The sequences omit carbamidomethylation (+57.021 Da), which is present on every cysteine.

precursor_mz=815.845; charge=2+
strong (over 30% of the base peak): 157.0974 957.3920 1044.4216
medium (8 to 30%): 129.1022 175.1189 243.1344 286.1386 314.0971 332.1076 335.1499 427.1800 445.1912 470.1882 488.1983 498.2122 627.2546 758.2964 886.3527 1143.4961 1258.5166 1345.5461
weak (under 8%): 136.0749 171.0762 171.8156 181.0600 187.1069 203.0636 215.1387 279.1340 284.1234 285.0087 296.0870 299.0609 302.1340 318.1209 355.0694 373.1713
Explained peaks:
a1 129.1022
imm Y 136.0749
b1 157.0974
y1 175.1189
internal VS 187.1069
internal SDV-H2O 284.1234
b2 286.1386
internal SDV 302.1340
internal ESD-H2O 314.0971
y2-NH3 318.1209
internal ESD 332.1076
y2 335.1499
b3 373.1713
b4-H2O 470.1882
b4 488.1983
y3 498.2122
y4 627.2546
y5 758.2964
y6 886.3527
y7 957.3920
y8 1044.4216
y9 1143.4961
y10 1258.5166
y11 1345.5461
What it could be:
  [Carbamyl]-LESDVSAQMEYCR 90%
Mods: carbamylation on the N-terminus | Elemental formula: C65H103N19O26S2 | Monoisotopic mass: 1629.6763 Da | Intensity explained: 88% | Bond coverage: 12 of 12 | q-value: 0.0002 | From protein: Fibrinogen beta chain (FGB, P02675) | Residues: 212-224 | Measured neutral mass: 1629.675 Da | Order not fixed by the main ion series: none

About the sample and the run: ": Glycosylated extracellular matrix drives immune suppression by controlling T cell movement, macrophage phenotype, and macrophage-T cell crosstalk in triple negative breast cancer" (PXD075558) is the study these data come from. Sample species: Homo sapiens. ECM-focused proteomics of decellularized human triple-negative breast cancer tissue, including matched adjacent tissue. The protein sample was treated with trypsin for digestion. Spectra were acquired on Q Exactive.